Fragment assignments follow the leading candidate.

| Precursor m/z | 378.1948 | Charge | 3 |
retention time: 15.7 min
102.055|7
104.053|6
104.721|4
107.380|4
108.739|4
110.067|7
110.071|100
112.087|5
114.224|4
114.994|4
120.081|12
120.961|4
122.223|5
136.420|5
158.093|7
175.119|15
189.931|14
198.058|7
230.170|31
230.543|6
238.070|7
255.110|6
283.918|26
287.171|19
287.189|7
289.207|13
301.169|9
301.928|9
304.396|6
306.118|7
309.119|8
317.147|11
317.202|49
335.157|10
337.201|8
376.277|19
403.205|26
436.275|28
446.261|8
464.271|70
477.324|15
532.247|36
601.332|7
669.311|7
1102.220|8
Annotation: 175.119 = y1, 403.205 = y3, 532.247 = y4, 669.311 = y5, 335.157 = y5(2+), 317.202 = b1, 464.271 = b2, 601.332 = b3, 301.169 = b3(2+), 158.093 = y1-NH3, 446.261 = b2-H2O, 289.207 = a1, 436.275 = a2, 102.055 = immonium E, 110.071 = immonium H, 112.087 = immonium R-NH3, 120.081 = immonium F, 230.170 = cleaved tag
Candidate: [TMT6plex]-SFHENNR, 99%
Calculated mass: 1131.5624 Da | Error: +0.1 ppm | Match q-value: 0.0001 | Measured neutral mass: 1131.563 Da

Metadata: Sample organism: Felis catus. Sample details: material: kidney medulla. Digestion enzyme: trypsin. Spectra were acquired on Orbitrap Fusion Lumos.